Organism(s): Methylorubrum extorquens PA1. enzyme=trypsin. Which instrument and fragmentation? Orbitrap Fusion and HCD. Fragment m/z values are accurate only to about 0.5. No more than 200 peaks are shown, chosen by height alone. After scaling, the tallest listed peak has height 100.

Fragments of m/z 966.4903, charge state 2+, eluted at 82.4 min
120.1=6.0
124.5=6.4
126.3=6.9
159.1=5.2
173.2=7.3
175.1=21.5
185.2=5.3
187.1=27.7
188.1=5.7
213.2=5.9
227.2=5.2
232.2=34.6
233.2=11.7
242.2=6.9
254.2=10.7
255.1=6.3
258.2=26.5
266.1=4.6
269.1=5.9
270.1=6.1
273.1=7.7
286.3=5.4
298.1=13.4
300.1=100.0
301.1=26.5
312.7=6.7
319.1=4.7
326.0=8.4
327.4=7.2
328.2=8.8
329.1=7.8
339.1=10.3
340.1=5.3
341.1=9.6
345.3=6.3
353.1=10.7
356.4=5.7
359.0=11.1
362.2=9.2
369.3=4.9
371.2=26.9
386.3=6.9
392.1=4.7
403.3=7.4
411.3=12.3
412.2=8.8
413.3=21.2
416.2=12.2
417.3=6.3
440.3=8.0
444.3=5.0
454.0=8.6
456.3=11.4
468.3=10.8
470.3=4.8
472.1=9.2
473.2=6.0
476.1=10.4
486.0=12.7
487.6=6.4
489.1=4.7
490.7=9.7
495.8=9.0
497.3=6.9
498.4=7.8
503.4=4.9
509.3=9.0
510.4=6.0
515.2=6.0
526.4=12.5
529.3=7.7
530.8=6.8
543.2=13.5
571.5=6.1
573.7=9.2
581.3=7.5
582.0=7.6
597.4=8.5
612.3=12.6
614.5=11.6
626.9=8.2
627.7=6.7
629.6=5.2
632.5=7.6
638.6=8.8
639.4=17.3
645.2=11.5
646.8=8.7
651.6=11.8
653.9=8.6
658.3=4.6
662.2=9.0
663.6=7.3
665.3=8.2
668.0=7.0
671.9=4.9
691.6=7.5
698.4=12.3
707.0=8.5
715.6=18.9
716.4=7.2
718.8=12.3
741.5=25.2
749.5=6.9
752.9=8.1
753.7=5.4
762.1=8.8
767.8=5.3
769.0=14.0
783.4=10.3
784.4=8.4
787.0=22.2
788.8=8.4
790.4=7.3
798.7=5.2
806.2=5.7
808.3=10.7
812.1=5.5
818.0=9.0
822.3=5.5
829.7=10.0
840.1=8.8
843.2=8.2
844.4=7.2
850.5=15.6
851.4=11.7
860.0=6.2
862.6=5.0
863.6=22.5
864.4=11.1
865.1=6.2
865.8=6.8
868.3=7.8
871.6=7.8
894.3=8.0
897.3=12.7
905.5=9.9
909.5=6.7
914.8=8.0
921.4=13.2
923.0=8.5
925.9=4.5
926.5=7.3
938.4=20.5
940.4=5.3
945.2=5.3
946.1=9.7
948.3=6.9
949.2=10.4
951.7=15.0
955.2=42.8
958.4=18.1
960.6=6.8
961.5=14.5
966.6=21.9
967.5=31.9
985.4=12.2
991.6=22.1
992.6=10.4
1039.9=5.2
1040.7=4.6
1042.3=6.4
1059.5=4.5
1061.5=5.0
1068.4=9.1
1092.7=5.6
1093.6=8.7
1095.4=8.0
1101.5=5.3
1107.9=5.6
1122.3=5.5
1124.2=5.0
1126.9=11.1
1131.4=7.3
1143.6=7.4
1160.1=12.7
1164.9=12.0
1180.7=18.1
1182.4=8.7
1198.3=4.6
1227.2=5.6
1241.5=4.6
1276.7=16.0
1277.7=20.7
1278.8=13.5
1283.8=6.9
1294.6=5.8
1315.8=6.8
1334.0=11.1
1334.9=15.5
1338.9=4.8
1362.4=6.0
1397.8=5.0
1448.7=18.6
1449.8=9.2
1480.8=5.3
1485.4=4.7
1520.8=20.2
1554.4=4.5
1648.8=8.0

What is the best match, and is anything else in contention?
GEIIADGPSTEFGELALGR
How sure: 0.99
Runners-up: nothing close

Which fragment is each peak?
120.1 immonium F, 159.1 a2, 175.1 y1, 187.1 b2, 232.2 y2, 300.1 b3, 328.2 y3-NH3, 345.3 y3, 413.3 b4, 416.2 y4, 456.3 a5, 529.3 y5, 698.4 y7-NH3, 862.6 y8, 991.6 y9, 992.6 y9 isotope, 1092.7 y10, 1276.7 y12, 1448.7 y14, 1449.8 y14 isotope